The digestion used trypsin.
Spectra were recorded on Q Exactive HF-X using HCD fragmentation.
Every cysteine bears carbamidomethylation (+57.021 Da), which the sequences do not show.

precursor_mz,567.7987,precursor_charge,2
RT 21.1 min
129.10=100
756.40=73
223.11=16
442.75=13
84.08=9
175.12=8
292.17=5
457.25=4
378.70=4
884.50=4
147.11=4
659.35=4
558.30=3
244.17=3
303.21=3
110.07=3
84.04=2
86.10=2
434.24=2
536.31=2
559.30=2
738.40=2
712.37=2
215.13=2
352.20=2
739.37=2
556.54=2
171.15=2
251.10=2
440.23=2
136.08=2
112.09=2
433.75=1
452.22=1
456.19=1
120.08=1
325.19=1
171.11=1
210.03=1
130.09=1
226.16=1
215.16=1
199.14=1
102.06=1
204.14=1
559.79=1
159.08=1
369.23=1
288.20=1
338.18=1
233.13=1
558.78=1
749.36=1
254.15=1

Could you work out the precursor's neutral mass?
Computed: 1133.583 Da. Method: (m/z − 1.00728) × 2.

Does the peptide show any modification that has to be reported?
None.

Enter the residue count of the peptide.
10 amino acid residues.

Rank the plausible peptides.
SYKPTTPGQR
Assignment confidence: confident

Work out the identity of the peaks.
84.08 Imm-K-17; 112.09 Imm-R-17; 136.08 Imm-Y; 175.12 y1; 223.11 a2; 226.16 internal-KP; 251.10 b2; 292.17 internal-YK; 378.70 y7^2; 433.75 y8-18^2; 434.24 y8-17^2; 440.23 y4-17; 442.75 y8^2; 457.25 y4; 558.30 y5; 659.35 y6; 738.40 y7-18; 739.37 y7-17; 756.40 y7; 884.50 y8

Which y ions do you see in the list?
y1, y4, y5, y6, y7 and y8.